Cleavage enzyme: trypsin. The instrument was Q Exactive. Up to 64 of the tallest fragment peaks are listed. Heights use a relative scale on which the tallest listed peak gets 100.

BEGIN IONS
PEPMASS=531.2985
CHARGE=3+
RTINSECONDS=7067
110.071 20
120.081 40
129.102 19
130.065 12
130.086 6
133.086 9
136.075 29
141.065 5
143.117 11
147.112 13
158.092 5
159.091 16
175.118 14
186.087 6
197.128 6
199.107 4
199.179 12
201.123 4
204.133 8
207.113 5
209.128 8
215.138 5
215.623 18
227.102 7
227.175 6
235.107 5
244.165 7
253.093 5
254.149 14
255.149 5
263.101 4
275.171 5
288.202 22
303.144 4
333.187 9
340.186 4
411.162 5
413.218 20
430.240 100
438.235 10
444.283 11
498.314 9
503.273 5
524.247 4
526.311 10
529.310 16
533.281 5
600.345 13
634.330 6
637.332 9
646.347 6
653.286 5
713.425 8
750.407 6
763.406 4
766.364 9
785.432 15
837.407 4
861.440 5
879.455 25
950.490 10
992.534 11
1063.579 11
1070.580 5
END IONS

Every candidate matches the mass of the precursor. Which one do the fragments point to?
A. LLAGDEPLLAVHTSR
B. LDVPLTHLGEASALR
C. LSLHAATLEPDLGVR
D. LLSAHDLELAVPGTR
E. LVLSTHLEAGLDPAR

D, sequence LLSAHDLELAVPGTR.

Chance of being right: 99%
Peak annotations: {"imm. H": 110.071, "y(1)-NH3": 158.092, "y(1)": 175.118, "VP internal": 197.128, "a(2)": 199.179, "LS internal": 201.123, "y(4)-NH3^2": 207.113, "y(4)^2": 215.623, "b(2)": 227.175, "HD internal": 253.093, "VPG internal": 254.149, "y(3)": 333.187, "SAHD internal": 411.162, "y(4)-NH3": 413.218, "y(4)": 430.240, "y(5)": 529.310, "y(6)": 600.345, "b(6)": 637.332, "y(7)": 713.425, "b(7)": 750.407, "b(8)-H2O": 861.440, "b(8)": 879.455, "b(9)": 992.534, "b(10)": 1063.579, "y(10)": 1070.580}